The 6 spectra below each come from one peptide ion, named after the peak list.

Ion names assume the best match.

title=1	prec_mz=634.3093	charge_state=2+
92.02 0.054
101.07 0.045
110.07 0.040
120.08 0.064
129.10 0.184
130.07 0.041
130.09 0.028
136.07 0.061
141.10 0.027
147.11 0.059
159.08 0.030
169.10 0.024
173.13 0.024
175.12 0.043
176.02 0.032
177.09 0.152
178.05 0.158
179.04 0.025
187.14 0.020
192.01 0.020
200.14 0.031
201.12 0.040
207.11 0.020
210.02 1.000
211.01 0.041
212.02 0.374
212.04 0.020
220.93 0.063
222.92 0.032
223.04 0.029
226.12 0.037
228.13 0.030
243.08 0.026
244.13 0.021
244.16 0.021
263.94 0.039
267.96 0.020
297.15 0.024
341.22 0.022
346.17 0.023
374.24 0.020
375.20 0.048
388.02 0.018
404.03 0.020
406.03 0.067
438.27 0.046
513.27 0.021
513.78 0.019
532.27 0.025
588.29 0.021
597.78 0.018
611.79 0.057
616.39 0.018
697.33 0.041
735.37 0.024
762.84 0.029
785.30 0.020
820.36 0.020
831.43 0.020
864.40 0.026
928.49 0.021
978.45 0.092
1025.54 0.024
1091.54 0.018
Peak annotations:
177.09 y(2) +SA
588.29 b(6)
735.37 b(7) +F
864.40 b(8) +E
978.45 b(9) +N
1091.54 b(10) +I
159.08 y(2)-H2O
120.08 F immonium
Rank 1: VDKSASFENISA (0.90)
Chemical formula: C54H86N14O21; Matched intensity: 11%; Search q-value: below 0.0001; Order not shown by the fragments: V1-S6, S11-A12

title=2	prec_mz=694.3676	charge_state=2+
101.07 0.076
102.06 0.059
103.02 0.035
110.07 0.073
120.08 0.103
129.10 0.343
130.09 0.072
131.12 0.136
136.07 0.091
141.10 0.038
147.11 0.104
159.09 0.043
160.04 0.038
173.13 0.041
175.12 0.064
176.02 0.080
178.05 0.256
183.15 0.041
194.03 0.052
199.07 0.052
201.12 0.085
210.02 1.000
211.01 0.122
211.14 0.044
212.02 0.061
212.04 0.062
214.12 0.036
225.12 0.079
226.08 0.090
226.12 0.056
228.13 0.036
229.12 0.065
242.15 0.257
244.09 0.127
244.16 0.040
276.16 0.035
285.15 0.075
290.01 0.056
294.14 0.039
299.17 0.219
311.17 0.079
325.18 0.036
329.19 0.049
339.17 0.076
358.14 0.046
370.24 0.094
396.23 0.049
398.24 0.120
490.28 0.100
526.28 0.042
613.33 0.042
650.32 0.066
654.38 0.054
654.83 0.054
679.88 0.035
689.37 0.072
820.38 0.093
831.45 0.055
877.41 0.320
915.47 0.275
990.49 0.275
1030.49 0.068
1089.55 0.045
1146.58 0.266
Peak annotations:
147.11 y(1) +K
276.16 y(2) +E
820.38 y(7)
877.41 y(8) +G
990.49 y(9) +I
1089.55 y(10) +V
1146.58 y(11) +G
242.15 b(2) +IQ
299.17 b(3) +G
398.24 b(4) +V
129.10 y(1)-H2O
130.09 y(1)-NH3
225.12 b(2)-NH3
370.24 a(4)
285.15 int QGV
101.07 Q immonium
102.06 E immonium
Rank 1: IQGVIGPC(+57.02)SSLEK (0.99)
Chemical formula: C59H102N16O20S; Matched intensity: 37%; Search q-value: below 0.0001; Order not shown by the fragments: I1-Q2, P7-L11

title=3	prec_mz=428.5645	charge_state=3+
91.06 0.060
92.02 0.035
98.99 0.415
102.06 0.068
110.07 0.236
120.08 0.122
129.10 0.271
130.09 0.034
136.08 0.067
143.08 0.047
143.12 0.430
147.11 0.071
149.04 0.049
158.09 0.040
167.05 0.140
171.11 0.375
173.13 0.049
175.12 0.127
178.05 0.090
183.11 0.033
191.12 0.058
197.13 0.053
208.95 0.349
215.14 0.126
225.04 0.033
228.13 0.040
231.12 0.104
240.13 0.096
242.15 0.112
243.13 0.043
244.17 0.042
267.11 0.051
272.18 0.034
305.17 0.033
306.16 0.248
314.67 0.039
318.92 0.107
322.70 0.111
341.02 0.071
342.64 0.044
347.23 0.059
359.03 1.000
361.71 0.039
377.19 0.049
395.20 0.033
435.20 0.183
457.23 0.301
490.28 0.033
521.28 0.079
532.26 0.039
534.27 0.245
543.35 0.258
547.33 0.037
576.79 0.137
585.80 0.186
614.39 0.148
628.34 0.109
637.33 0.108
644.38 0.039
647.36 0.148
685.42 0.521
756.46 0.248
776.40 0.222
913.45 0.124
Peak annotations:
175.12 y(1) +R
306.16 y(2) +M
435.20 y(3) +E
534.27 y(4) +V
647.36 y(5) +L
776.40 y(6) +E
913.45 y(7) +H
457.23 y(7)++
521.28 y(8)++ +K
585.80 y(9)++ +E
243.13 b(2) +IE
637.33 b(5) +KHE
158.09 y(1)-NH3
576.79 y(9)-H2O++
490.28 b(4)-H2O
215.14 a(2)
377.19 int EKH-H2O
395.20 int EKH
102.06 E immonium
110.07 H immonium
Rank 1: IEKHELVEMR (0.99)
Chemical formula: C55H94N16O17S; Matched intensity: 31%; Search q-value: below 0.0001; Order not shown by the fragments: none

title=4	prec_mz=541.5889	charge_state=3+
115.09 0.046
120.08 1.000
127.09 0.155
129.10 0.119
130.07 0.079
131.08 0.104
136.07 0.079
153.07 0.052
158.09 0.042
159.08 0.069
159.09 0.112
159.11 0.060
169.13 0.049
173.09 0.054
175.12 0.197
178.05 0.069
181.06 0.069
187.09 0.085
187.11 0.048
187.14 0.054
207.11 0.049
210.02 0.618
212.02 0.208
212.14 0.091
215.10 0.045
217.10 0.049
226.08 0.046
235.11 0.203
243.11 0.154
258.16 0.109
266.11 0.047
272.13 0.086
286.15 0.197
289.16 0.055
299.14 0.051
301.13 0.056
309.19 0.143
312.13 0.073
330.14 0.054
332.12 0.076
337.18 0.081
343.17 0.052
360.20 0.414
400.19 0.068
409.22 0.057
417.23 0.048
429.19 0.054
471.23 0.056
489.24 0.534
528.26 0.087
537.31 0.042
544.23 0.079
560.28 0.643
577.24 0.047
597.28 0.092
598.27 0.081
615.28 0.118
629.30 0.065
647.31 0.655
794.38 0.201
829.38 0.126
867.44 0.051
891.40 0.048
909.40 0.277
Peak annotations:
175.12 y(1) +R
289.16 y(2) +N
360.20 y(3) +A
489.24 y(4) +E
560.28 y(5) +A
647.31 y(6) +S
794.38 y(7) +F
909.40 y(8) +D
286.15 b(2) +VW
400.19 b(3) +N
528.26 b(4) +Q
615.28 b(5) +S
829.38 b(7) +VD
158.09 y(1)-NH3
272.13 y(2)-NH3
343.17 y(3)-NH3
471.23 y(4)-H2O
629.30 y(6)-H2O
891.40 y(8)-H2O
597.28 b(5)-H2O
258.16 a(2)
131.08 int SA-CO
159.08 int SA
159.11 int SV-CO
187.11 int SV
207.11 int FS-CO
215.10 int VD
217.10 int FS-H2O
235.11 int FS
243.11 int NQ
301.13 int WN
312.13 int NQS-H2O
330.14 int NQS
429.19 int WNQ
120.08 F immonium
159.09 W immonium
Rank 1: VWNQSVDFSAEANR (0.99)
Chemical formula: C70H103N21O24; Matched intensity: 70%; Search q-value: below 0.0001; Order not shown by the fragments: V1-W2

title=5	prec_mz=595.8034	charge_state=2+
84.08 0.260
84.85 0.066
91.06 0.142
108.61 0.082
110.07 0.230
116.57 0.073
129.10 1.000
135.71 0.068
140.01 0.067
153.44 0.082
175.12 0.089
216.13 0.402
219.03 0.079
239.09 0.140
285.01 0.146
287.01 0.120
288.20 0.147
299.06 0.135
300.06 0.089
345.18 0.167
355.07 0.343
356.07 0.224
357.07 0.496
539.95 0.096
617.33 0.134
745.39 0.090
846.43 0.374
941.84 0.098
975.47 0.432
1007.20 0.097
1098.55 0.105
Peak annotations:
175.12 y(1) +R
288.20 y(2) +L
617.33 y(5) +EAE
745.39 y(6) +Q
846.43 y(7) +T
975.47 y(8) +E
216.13 b(2) +SK
345.18 b(3) +E
84.08 K-NH3 immonium
Rank 1: SKETQEAELR (0.99)
Chemical formula: C48H83N15O20; Matched intensity: 35%; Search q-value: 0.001; Order not shown by the fragments: S1-K2, E6-E8

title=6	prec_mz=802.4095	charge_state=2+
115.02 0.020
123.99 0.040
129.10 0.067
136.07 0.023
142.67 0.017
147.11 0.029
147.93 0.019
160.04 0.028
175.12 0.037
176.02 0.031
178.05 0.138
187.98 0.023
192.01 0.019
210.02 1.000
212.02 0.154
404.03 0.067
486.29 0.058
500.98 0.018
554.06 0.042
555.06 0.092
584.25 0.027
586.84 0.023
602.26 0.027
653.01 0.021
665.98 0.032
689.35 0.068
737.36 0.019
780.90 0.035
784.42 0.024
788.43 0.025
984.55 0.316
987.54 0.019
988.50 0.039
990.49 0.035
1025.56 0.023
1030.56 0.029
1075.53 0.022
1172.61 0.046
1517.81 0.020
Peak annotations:
175.12 y(1) +R
689.35 y(7)
788.43 y(8) +V
984.55 y(10) +PV
1172.61 y(12) +GM
602.26 b(7)-H2O
Rank 1: ASTATGMPVVPATASSR (0.90)
Chemical formula: C66H114N20O24S; Matched intensity: 19%; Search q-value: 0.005; Order not shown by the fragments: A1-T5, G6-M7, P8-V9, P11-S16

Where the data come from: The sample is from Arabidopsis thaliana. For digestion, trypsin was used.